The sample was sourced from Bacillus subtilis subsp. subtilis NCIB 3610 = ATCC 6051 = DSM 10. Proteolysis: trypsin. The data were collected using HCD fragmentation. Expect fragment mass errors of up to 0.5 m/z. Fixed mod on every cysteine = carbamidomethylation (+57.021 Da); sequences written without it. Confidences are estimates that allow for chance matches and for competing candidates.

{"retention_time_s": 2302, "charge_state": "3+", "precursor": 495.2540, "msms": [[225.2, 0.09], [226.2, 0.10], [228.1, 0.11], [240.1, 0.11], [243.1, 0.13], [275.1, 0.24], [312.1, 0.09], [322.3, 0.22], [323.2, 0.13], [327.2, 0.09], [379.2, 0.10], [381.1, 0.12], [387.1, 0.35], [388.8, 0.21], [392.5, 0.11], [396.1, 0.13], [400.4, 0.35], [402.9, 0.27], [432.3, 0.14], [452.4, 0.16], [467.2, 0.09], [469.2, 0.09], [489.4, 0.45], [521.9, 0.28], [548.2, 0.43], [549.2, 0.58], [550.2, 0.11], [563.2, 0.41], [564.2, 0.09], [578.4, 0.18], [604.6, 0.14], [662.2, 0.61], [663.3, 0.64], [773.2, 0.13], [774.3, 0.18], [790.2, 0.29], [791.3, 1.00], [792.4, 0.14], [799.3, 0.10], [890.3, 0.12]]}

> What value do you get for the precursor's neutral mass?
M = (m/z − 1.00728) × 3 = 1482.740 Da.

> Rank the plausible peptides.
QAELGWHVMVTGR, probability 99%

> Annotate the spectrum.
y4 at 432.3, y5 at 563.2, y6 at 662.2, y7 at 799.3, y7++ at 400.4, y9++ at 521.9, y10++ at 578.4, b3-NH3 at 312.1, parent-H2O+++ at 489.4, y5 M+1 at 564.2